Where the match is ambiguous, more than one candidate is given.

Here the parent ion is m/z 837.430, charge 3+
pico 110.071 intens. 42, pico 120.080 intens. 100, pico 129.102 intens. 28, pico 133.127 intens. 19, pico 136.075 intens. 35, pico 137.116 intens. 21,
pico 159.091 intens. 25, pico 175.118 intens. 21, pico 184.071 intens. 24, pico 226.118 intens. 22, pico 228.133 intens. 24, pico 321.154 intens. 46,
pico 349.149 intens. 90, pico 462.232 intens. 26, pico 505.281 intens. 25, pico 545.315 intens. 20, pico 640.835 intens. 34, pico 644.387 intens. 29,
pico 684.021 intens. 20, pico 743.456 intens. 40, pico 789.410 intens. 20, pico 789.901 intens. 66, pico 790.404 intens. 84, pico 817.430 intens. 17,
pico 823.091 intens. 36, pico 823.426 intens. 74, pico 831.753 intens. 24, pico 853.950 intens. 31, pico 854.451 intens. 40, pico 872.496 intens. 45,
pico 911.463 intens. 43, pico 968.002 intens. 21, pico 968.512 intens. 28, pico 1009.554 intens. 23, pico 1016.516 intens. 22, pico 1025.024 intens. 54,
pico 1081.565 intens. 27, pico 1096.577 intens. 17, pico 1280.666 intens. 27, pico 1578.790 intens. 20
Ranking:
1) [Carbamyl]-TGFINLDKPSNPSSHEVVAWIR (confidence 99%)
Modified residues: carbamylation on the N-terminus
Bonds covered: 15 of 21
Taxon: Homo sapiens
Residues the ladder does not order: G2-F3, P9-N11, P12-S13, A19-I21
Ions assigned:
120.080	imm. F
349.149	b3
790.404	y14^2 13C
789.901	y14^2
1025.024	y18^2
321.154	a3
872.496	y7
911.463	y16^2
110.071	imm. H
743.456	y6
854.451	y15^2 13C
640.835	y11^2
853.950	y15^2
644.387	y5
968.512	y17^2 13C
1081.565	y19^2
1280.666	y11
462.232	b4
505.281	y8^2
159.091	imm. W
831.753	precursor-NH3^3
184.071	b2-H2O
228.133	int. IN
1009.554	y8
1016.516	y18-NH3^2
175.118	y1
968.002	y17^2
1578.790	y14
789.410	y21^3
545.315	y4
1096.577	y9

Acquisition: Sample source (organism): Homo sapiens. Proteolysis was carried out with trypsin. The data were collected using HCD fragmentation.